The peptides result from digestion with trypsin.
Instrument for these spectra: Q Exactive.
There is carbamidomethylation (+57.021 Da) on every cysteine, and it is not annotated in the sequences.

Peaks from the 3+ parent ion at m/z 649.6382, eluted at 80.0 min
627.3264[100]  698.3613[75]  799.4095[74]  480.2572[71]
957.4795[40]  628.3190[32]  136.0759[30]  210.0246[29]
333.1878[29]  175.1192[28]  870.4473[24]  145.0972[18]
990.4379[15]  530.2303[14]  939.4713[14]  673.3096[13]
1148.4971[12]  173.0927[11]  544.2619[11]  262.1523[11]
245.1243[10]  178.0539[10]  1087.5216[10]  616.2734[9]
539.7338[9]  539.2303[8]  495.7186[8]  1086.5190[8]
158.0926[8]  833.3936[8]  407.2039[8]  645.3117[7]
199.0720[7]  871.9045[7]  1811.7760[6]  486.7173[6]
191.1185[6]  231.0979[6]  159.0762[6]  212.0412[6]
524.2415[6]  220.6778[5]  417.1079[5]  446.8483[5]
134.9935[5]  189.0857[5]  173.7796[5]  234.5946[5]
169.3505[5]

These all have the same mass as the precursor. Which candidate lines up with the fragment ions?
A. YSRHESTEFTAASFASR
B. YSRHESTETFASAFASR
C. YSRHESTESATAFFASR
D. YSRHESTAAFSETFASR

It's C: YSRHESTESATAFFASR. The b and y ion matches total 11 for A, 11 for B, 17 for C and 8 for D.

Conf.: 99%
Explained peaks: 175.12 y1 +R; 262.15 y2 +S; 333.19 y3 +A; 480.26 y4 +F; 627.33 y5 +F; 698.36 y6 +A; 799.41 y7 +T; 870.45 y8 +A; 957.48 y9 +S; 1086.52 y10 +E; 407.20 b3 +YSR; 544.26 b4 +H; 673.31 b5 +E; 990.44 b8 +STE; 495.72 b8++; 539.23 b9++ +S; 1148.50 b10 +A; 158.09 y1-NH3; 245.12 y2-NH3; 939.47 y9-H2O; 486.72 b8-H2O++; 530.23 b9-H2O++; 616.27 b11-H2O++; 645.31 a5; 145.10 AT-CO internal; 159.08 SA internal; 173.09 AT internal; 189.09 ST internal; 231.10 TE internal; 136.08 imm(Y); 539.73 b9++ 13C; 1087.52 y10 13C